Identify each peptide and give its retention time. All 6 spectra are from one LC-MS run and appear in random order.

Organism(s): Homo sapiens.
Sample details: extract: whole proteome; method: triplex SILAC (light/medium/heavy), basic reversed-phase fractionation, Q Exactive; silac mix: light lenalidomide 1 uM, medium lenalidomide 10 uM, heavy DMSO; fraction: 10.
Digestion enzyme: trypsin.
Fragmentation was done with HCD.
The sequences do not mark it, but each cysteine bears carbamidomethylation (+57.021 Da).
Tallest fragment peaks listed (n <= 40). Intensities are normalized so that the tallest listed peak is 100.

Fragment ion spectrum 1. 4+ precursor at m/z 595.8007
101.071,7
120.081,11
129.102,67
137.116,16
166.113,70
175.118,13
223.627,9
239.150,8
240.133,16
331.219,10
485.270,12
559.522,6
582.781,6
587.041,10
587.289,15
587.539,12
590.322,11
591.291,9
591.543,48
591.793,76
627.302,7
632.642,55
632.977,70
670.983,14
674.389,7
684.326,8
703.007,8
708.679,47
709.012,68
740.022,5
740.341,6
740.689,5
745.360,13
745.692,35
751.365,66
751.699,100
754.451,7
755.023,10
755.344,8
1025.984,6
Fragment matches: immonium Q = 101.071, b2-H2O²⁺ = 120.081, y2²⁺ = 166.113, y1 = 175.118, y3²⁺ = 223.627, b2-H2O = 239.150, b2-NH3 = 240.133, y2 = 331.219, b4 = 485.270, y9-NH3²⁺ = 582.781, y9²⁺ = 591.291, precursor-NH3⁴⁺ = 591.543, b9-NH3²⁺ = 591.793, y14³⁺ = 632.642, y14³⁺+i = 632.977, y15³⁺ = 670.983, y10²⁺ = 684.326, y16³⁺ = 708.679, y16³⁺+i = 709.012, y11-NH3²⁺ = 740.341, y17³⁺ = 751.365, y17³⁺+i = 751.699
First choice: KQIDDRKEWLTNFMEDRR (confidence 99%)
Elution time: 52.1 minutes

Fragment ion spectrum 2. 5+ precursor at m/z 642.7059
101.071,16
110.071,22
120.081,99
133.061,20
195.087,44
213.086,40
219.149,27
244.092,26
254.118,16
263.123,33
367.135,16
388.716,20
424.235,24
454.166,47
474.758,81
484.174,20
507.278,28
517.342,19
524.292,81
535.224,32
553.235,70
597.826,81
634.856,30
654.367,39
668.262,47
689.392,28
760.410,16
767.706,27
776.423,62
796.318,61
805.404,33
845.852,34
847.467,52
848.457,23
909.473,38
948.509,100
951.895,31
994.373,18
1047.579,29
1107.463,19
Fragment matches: immonium Q = 101.071, immonium H = 110.071, immonium F = 120.081, b2 = 195.087, int(PD) = 213.086, int(DQ) = 244.092, b4 = 367.135, y7²⁺ = 388.716, y8²⁺ = 424.235, b5 = 454.166, y9²⁺ = 474.758, int(CWH) = 484.174, y14³⁺ = 507.278, y4 = 517.342, y10²⁺ = 524.292, b10²⁺ = 535.224, b6 = 553.235, y11²⁺ = 597.826, y12²⁺ = 654.367, b7 = 668.262, y6 = 689.392, y14²⁺ = 760.410, y20³⁺ = 767.706, y7 = 776.423, b8 = 796.318, y21³⁺ = 805.404, b15²⁺ = 845.852, y8 = 847.467, y17²⁺ = 909.473, y9 = 948.509, b17²⁺ = 951.895, y10 = 1047.579
First choice: GHGDSVDQLCWHPSNPDLFVTASGDKTIR (confidence 99%)
Elution time: 63.7 minutes

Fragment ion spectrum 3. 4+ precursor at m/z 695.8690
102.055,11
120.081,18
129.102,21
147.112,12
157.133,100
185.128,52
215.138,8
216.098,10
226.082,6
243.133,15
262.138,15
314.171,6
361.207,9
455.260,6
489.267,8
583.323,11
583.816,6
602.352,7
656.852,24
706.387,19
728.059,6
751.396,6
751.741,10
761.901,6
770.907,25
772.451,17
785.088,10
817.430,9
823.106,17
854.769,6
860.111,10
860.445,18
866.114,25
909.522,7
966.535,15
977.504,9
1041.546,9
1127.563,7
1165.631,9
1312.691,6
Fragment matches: immonium E = 102.055, immonium F = 120.081, y1-H2O = 129.102, y1 = 147.112, a2 = 157.133, b2 = 185.128, int(LE-CO) = 215.138, int(NT) = 216.098, int(LE) = 243.133, y2 = 262.138, b3 = 314.171, y3 = 361.207, y8²⁺ = 455.260, y4 = 489.267, y11²⁺ = 583.323, y5 = 602.352, y12²⁺ = 656.852, y13²⁺ = 706.387, y21³⁺ = 751.396, y14-H2O²⁺ = 761.901, y14²⁺ = 770.907, y7 = 772.451, y22³⁺ = 785.088, y23³⁺ = 823.106, y24³⁺ = 866.114, y8 = 909.522, y9 = 966.535, y18²⁺ = 977.504, y19²⁺ = 1041.546, b11 = 1127.563, y11 = 1165.631, y12 = 1312.691
First choice: ALENTAVKADNIEVFAQGHGIIQVDK (confidence 99%)
Elution time: 67.2 minutes

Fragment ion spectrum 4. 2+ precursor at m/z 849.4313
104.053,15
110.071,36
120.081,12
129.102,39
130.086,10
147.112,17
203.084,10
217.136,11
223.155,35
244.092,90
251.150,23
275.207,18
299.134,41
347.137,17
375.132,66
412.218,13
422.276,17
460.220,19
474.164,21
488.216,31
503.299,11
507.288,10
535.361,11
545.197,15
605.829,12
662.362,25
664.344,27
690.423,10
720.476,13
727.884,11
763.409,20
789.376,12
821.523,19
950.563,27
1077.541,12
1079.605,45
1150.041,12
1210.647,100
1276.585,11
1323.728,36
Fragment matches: immonium M = 104.053, immonium F = 120.081, y1-H2O = 129.102, y1-NH3 = 130.086, y1 = 147.112, int(AM) = 203.084, b3 = 244.092, y2 = 275.207, a4 = 347.137, b4 = 375.132, y3 = 422.276, a5 = 460.220, b5 = 488.216, y4 = 535.361, y10²⁺ = 605.829, y11²⁺ = 662.362, y6 = 720.476, y12²⁺ = 727.884, y13²⁺ = 763.409, y7 = 821.523, y8 = 950.563, y9 = 1079.605, y10 = 1210.647, b12 = 1276.585, y11 = 1323.728
First choice: GDAMIMEETGKIFKK (confidence 99%)
Elution time: 55.5 minutes

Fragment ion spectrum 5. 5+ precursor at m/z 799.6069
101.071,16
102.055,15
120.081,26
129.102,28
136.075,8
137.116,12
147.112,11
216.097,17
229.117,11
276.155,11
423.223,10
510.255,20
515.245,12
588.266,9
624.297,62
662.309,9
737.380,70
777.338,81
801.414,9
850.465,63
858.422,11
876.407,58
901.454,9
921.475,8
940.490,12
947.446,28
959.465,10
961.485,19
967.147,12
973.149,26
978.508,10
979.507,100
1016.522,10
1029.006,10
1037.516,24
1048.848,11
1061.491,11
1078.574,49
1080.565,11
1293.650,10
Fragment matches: immonium Q = 101.071, immonium E = 102.055, b2-H2O²⁺ = 120.081, y1-H2O = 129.102, y1 = 147.112, int(SQ) = 216.097, int(VE) = 229.117, y2 = 276.155, y3 = 423.223, y4 = 510.255, b4 = 515.245, b10²⁺ = 588.266, y5 = 624.297, b5 = 662.309, y6 = 737.380, b6 = 777.338, y7 = 850.465, b23³⁺ = 858.422, b7 = 876.407, y25³⁺ = 940.490, b8 = 947.446, y26³⁺ = 978.508, y8 = 979.507, y27³⁺ = 1016.522, b19-NH3²⁺ = 1029.006, b19²⁺ = 1037.516, b28³⁺ = 1048.848, b9 = 1061.491, y9 = 1078.574
First choice: KQEEFDVANNGSSQANKLIKEELQSQVELLNSFEK (confidence 99%)
Elution time: 87.0 minutes

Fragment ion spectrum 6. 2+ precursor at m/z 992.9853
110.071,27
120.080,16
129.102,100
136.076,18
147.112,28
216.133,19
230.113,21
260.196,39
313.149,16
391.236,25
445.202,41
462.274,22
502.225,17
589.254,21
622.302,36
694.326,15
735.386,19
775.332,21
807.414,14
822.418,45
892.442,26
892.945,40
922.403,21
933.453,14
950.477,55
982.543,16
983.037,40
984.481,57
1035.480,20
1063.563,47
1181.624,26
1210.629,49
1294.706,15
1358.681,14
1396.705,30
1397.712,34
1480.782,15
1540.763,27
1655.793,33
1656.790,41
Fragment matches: immonium F = 120.080, y1-H2O = 129.102, y1 = 147.112, int(SK) = 216.133, y2 = 260.196, b3-NH3 = 313.149, y3 = 391.236, b4 = 445.202, y4 = 462.274, b5 = 502.225, b6 = 589.254, y5 = 622.302, y6 = 735.386, b7 = 775.332, y7 = 822.418, y15²⁺ = 892.442, y15²⁺+i = 892.945, b8 = 922.403, y8-NH3 = 933.453, y8 = 950.477, b9 = 1035.480, y9 = 1063.563, y10 = 1210.629, y11 = 1396.705, y11+i = 1397.712, y13 = 1540.763, y14 = 1655.793, y14+i = 1656.790
First choice: NSKDGSWFIQSLCAMLK (confidence 99%)
Elution time: 94.1 minutes